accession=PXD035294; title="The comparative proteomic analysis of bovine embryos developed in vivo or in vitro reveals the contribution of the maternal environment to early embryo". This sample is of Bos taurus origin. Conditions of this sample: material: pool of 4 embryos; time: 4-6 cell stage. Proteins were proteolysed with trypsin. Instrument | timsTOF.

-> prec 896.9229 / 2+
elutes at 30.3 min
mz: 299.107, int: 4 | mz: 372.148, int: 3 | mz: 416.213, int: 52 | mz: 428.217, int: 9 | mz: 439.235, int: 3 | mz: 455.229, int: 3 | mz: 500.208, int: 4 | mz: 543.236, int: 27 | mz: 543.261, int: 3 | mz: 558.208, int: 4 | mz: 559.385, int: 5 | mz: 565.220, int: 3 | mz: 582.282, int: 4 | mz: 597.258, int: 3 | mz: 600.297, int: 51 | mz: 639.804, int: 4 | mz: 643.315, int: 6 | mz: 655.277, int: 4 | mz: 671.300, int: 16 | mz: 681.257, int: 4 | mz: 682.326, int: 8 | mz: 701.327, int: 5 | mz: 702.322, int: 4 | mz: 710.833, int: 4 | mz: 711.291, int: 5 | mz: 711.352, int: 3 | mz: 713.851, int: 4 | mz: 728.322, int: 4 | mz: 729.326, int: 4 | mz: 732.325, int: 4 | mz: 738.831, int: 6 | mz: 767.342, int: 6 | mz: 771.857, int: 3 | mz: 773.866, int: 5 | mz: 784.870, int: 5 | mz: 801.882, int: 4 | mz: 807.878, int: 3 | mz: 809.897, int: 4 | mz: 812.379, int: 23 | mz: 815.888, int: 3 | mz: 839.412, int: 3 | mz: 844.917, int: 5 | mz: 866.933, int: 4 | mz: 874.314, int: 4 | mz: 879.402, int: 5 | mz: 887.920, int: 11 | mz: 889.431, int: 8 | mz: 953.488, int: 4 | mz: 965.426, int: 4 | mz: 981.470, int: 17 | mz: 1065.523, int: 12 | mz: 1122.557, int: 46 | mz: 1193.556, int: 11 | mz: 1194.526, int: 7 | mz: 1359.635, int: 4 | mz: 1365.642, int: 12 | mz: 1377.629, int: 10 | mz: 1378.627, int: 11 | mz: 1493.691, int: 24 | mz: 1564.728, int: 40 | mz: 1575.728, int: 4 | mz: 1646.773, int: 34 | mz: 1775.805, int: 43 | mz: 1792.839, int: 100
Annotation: {"416.213": "y4", "600.297": "y6 +PS", "812.379": "y8 +PD", "1065.523": "y10 +PR", "1122.557": "y11 +G", "1365.642": "y13 +DQ", "1493.691": "y14 +Q", "1564.728": "y15 +A", "839.412": "y16^2 +I", "428.217": "b4", "543.236": "b5 +D", "671.300": "b6 +Q", "728.322": "b7 +G", "981.470": "b9 +PR", "1193.556": "b11 +PD", "1377.629": "b13 +PS", "1575.728": "b15 +PT", "1646.773": "b16 +A", "582.282": "y6-H2O", "738.831": "y14-NH3^2", "773.866": "y15-H2O^2", "711.291": "b7-NH3", "1359.635": "b13-H2O", "729.326": "b14-NH3^2", "887.920": "precursor-H2O^2", "1792.839": "precursor", "372.148": "QDQ internal", "1378.627": "b13 13C"}
ID: DIAQDQGPRPDPSPTAQ
How sure: very strong, 99%
Mods: none
Molecular formula: C74H117N23O29
Error: -4.2 ppm
Bonds covered: 12 of 16
Protein match: 11-beta-hydroxysteroid dehydrogenase type 2 (HSD11B2, O77667)
Order taken from the database: P8-R9, P10-D11, P12-S13, P14-T15